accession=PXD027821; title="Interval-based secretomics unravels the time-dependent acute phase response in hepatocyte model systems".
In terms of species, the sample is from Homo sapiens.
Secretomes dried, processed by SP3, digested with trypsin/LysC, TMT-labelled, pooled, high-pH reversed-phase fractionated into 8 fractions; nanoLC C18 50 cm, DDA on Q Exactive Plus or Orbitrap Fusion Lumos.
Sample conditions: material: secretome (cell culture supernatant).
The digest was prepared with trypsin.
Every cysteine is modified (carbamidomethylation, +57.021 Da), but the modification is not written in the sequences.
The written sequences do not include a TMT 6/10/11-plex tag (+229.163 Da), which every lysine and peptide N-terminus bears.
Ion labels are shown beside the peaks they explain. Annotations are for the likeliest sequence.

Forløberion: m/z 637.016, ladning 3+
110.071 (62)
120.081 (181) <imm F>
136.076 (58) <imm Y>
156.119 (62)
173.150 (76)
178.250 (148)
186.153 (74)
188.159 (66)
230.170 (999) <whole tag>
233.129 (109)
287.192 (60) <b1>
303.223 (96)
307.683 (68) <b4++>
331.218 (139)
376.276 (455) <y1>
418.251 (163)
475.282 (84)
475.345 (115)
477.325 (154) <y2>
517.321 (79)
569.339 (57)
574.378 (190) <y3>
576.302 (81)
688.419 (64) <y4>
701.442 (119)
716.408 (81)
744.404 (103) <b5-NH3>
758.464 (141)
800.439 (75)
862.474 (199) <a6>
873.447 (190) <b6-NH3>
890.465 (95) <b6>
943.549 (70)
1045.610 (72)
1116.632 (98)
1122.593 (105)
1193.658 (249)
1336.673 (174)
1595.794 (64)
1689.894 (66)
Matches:
1) GGNRFEPYANPTK | 99%
Mods: only the fixed ones
Molecular formula: C80[13C]8H135N21[15N]2O24
Calculated mass: 1908.0259 Da
Intensity explained: 51%
Bond coverage: 7 of 12
Taxon: Homo sapiens
Measured neutral mass: 1908.026 Da
Stretches of unproven order: G2-R4, F5-E6, P7-A9